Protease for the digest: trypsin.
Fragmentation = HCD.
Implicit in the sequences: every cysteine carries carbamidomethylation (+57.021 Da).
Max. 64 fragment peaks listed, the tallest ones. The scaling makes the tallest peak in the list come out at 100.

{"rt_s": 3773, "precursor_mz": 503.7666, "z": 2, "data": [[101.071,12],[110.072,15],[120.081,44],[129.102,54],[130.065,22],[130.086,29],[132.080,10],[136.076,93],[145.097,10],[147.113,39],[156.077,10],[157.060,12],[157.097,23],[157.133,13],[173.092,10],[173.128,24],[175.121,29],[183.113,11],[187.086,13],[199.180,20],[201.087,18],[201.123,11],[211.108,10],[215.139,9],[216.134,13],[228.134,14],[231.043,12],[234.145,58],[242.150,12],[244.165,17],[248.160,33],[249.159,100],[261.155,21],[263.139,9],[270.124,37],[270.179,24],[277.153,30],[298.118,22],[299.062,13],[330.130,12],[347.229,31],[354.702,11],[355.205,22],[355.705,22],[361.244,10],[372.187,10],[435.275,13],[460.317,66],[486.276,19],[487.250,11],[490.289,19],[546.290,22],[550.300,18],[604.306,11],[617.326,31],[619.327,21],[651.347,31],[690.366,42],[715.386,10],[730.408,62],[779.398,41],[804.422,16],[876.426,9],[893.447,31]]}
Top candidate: TTSIAEAWK
Probability: 50%
Alternatives: GAVAM[+15.9949]AETLK, 20%
More than one sequence is compatible with the scan.
Measured neutral mass: 1005.519 Da
Labelled peaks under the best match: y1 147.113, y5 604.306, y7 804.422, y1-H2O 129.102, y1-NH3 130.086